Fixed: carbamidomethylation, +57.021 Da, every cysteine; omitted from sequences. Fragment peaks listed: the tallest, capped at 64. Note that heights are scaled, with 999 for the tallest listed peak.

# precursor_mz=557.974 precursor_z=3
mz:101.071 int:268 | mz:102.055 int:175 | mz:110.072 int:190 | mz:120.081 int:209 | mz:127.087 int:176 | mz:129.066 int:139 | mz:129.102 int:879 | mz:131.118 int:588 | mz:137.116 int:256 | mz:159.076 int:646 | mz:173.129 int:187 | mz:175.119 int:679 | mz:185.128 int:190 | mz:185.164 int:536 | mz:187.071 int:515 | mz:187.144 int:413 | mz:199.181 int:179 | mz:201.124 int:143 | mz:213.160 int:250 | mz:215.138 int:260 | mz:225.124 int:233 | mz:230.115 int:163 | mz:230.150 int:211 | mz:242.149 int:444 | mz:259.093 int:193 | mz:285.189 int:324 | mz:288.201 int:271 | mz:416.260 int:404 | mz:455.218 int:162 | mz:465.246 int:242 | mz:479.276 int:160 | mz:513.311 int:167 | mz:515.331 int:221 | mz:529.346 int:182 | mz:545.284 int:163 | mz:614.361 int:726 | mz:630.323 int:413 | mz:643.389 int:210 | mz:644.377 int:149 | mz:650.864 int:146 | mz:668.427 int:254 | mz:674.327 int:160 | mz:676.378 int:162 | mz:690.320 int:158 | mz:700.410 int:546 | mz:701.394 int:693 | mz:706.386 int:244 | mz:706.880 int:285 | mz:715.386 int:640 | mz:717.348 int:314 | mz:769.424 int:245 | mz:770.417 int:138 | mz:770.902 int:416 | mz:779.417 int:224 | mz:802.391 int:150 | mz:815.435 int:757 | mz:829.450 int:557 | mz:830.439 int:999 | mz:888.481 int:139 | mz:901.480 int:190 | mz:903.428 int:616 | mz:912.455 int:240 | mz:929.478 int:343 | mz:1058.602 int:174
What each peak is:
* 101.071 = immonium Q
* 102.055 = immonium E
* 175.119 = y1
* 225.124 = b2-NH3
* 242.149 = b2
* 416.260 = y3
* 479.276 = y8^2+
* 614.361 = y5
* 650.864 = y11^2+
* 701.394 = y6
* 706.386 = y12-H2O^2+
* 706.880 = y12-NH3^2+
* 715.386 = y12^2+
* 770.417 = y13-H2O^2+
* 770.902 = y13-NH3^2+
* 779.417 = y13^2+
* 829.450 = y7
* 1058.602 = y9
What it could be:
#1 LQEEITKQSPTLQR at M+1: probable, 90%
PTMs: none
Share of listed intensity explained: 32%
Backbone bonds with an ion: 10 of 13
Protein match: Ubiquitin carboxyl-terminal hydrolase 14 (USP14, P54578)
Location: 294-307
Measured neutral mass: 1670.900 Da (M+1 peak)
Stretches of unproven order: E4-I5, P10-T11, L12-Q13

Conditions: The sample derives from Homo sapiens. UPS1 standard protein mixture spiked at 100, 300 or 600 fmol; shotgun LC-MS/MS on a Q Exactive. The sample: material: UPS1 protein standard spike-in; dose: 600 fmol UPS1; method: Q Exactive shotgun LC-MS/MS. Proteins were proteolysed with trypsin. Fragmentation type: HCD.